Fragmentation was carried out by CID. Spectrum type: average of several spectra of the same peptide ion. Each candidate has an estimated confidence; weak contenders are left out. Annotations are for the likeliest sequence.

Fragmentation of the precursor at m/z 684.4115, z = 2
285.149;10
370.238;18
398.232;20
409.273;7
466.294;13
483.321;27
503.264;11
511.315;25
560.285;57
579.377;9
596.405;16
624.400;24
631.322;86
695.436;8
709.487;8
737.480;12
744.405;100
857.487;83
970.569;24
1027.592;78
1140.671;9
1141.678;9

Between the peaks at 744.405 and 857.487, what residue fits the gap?
Gap: 113.082 | Match: leucine or isoleucine (L/I) | Residue mass: 113.084

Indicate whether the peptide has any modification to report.
No modification to report.

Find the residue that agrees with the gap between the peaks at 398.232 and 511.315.
They sit 113.083 apart, and that matches leucine or isoleucine (L/I) (residue mass 113.084).

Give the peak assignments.
503.264 -> y4, 560.285 -> y5, 631.322 -> y6, 744.405 -> y7, 857.487 -> y8, 970.569 -> y9, 1027.592 -> y10, 1140.671 -> y11, 398.232 -> b5, 511.315 -> b6, 624.400 -> b7, 737.480 -> b8, 370.238 -> a5, 483.321 -> a6, 596.405 -> a7, 709.487 -> a8, 1141.678 -> y11 M+1

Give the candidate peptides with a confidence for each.
GGILGLLLAGWAAR, very high

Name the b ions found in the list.
b5, b6, b7 and b8.

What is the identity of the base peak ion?
At m/z 744.405 the ion is y7, which denotes the last 7 residues (LAGWAAR), charge 1+.

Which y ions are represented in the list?
y4, y5, y6, y7, y8, y9, y10 and y11.

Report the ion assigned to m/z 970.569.
m/z 970.569 is identified as y9, representing the last 9 residues (LLLAGWAAR), charge 1+.